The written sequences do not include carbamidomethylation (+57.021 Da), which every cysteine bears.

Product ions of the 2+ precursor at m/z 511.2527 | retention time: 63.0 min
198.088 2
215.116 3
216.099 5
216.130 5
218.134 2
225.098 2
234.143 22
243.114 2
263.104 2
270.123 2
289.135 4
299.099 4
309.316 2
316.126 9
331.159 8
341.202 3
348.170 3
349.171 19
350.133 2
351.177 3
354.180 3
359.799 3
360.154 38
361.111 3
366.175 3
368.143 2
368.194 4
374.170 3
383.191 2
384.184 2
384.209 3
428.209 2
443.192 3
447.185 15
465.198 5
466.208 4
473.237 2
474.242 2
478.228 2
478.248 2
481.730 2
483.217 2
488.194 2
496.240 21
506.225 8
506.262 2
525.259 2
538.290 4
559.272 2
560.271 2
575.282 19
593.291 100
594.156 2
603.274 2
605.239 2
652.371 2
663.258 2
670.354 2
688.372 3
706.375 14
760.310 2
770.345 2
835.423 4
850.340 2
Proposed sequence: WEIPFDSK
Confidence in the match: confident
Chemical formula: C49H68N10O14 | Calculated mass: 1020.4916 Da | Bond coverage: 6 of 7 | Measured neutral mass: 1020.491 Da | Order not shown by the fragments: S7-K8
Assignments: 234.143 = y2 +SK | 349.171 = y3 +D | 496.240 = y4 +F | 593.291 = y5 +P | 706.375 = y6 +I | 835.423 = y7 +E | 316.126 = b2 +WE | 216.130 = y2-H2O | 331.159 = y3-H2O | 478.228 = y4-H2O | 575.282 = y5-H2O | 688.372 = y6-H2O | 770.345 = b6-H2O | 350.133 = int FDS | 360.154 = int PFD | 447.185 = int PFDS | 473.237 = int IPFD

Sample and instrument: Digested with trypsin. Tandem mass spectra were obtained on timsTOF Pro.